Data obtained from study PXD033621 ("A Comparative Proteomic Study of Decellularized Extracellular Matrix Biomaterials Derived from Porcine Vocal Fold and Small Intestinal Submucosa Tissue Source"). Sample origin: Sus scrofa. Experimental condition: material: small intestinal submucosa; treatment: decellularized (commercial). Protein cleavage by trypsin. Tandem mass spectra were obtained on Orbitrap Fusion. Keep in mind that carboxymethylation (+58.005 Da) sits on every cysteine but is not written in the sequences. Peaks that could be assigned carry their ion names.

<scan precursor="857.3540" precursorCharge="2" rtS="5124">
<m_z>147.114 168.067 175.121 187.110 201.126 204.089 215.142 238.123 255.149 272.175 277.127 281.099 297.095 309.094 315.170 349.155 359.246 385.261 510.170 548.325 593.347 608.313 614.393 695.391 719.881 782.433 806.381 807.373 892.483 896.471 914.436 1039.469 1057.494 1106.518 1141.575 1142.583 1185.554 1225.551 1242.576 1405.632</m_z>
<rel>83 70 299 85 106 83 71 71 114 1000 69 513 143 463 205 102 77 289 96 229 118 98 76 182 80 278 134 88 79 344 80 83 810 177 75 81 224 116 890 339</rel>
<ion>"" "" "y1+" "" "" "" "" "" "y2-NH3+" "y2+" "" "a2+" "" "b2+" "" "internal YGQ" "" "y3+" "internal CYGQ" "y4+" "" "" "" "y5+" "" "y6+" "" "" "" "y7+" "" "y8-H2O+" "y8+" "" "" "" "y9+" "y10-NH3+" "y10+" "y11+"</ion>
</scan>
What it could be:
#1 FCYGQCNSFYIPR (secure, 99%)
PTMs: only the fixed ones | Intensity explained: 75% | Residues the ladder does not order: F1-C2